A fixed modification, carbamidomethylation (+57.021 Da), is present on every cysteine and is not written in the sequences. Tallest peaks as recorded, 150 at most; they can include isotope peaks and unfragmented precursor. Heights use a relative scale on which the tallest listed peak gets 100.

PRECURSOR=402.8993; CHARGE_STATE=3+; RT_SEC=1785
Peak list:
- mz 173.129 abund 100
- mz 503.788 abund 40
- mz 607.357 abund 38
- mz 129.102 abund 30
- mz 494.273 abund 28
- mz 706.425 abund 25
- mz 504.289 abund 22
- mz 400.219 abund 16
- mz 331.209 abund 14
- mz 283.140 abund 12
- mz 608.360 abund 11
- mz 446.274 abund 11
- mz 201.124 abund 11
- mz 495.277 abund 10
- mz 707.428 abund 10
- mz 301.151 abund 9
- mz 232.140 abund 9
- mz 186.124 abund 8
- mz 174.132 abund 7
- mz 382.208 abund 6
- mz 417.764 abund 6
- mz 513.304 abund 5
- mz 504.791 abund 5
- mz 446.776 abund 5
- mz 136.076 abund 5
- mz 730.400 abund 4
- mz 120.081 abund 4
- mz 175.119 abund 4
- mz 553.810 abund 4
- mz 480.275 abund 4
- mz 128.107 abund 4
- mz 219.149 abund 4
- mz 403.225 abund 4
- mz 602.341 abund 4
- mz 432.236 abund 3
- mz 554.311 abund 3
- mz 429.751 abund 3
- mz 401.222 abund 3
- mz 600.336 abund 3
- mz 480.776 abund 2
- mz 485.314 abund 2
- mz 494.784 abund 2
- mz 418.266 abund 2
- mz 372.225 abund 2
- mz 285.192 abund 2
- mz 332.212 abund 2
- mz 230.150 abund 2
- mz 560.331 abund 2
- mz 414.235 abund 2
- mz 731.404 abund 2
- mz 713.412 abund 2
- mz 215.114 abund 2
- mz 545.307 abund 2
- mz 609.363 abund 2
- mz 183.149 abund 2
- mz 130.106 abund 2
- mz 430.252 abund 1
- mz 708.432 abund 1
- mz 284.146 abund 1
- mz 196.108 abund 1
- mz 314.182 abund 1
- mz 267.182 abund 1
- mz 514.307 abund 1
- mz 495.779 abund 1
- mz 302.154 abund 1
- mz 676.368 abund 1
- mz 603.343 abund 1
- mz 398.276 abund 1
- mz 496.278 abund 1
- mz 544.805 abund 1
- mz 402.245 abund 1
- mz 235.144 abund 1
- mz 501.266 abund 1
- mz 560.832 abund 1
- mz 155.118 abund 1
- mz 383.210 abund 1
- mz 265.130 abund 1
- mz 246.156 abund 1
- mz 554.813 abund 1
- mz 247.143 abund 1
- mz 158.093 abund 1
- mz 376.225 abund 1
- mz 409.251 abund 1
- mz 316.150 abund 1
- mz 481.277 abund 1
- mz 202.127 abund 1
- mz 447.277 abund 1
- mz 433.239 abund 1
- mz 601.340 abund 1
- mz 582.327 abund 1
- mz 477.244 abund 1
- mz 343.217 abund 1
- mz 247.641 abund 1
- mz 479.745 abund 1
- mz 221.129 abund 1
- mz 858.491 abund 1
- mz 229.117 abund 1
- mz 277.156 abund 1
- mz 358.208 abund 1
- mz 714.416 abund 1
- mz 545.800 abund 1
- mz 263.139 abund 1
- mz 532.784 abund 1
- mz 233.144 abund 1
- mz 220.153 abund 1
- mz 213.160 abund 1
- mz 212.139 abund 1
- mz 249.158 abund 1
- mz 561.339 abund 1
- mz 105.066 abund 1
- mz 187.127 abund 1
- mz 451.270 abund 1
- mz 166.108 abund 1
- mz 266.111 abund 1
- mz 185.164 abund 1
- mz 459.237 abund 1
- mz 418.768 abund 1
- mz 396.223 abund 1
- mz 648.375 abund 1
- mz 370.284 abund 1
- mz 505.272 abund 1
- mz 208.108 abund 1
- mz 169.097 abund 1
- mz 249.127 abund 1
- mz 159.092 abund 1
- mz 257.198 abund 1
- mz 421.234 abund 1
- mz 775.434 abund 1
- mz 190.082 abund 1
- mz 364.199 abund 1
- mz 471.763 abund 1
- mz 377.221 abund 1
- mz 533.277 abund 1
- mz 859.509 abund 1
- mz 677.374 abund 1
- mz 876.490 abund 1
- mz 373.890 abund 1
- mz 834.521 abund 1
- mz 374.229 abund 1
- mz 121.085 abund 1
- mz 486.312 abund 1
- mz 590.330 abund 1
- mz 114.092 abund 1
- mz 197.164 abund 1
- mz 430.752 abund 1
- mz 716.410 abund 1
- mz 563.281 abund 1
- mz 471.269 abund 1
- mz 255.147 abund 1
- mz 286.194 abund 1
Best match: SIDGKVLYVGR
Reliability: 0.99
PTMs: none
Elemental formula: C54H91N15O16
Monoisotopic mass: 1205.6768 Da
Precursor error: -0.6 ppm
Matched intensity: 74%
Observed mass: 1205.676 Da
Stretches of unproven order: none
Peak labels:
- a2, 173.129
- y9++, 503.788
- y5, 607.357
- y4, 494.273
- y6, 706.425
- y9++ iso1, 504.289
- int DGKV, 400.219
- y3, 331.209
- y5 iso1, 608.360
- y8++, 446.274
- b2, 201.124
- y4 iso1, 495.277
- y6 iso1, 707.428
- int DGK, 301.151
- y2, 232.140
- int GK, 186.124
- a2 iso1, 174.132
- y7++, 417.764
- y9++ iso2, 504.791
- y8++ iso1, 446.776
- Imm-Y, 136.076
- y1, 175.119
- int DGKV iso1, 401.222
- b6, 600.336
- y9-H2O++, 494.784
- y7++ iso1, 418.266
- int GKV, 285.192
- y3 iso1, 332.212
- y10++, 560.331
- int IDGK, 414.235
- y2-NH3, 215.114
- y5 iso2, 609.363
- y6 iso2, 708.432
- y3-NH3, 314.182
- int DGK iso1, 302.154
- int GKVL, 398.276
- y4 iso2, 496.278
- int YV-CO, 235.144
- b5, 501.266
- y10++ iso1, 560.832
- y1-NH3, 158.093
- int VLY, 376.225
- y7-NH3++, 409.251
- b3, 316.150
- b2 iso1, 202.127
- y8++ iso2, 447.277
- b6 iso1, 601.340
- b6-H2O, 582.327
- y4-NH3, 477.244
- y4++, 247.641
- int ID, 229.117
- int LY, 277.156
- int YV, 263.139
- y2 iso1, 233.144
- int VL, 213.160
- int LY-CO, 249.158
- y10++ iso2, 561.339
- int GK iso1, 187.127
- y3++, 166.108
- int VL-CO, 185.164
- y7++ iso2, 418.768
- b8, 876.490
- y10+++, 373.890
- y7, 834.521
- y5-NH3, 590.330
- int GKV iso1, 286.194

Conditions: Precursor fragmentation: HCD. Source: synthetic peptides.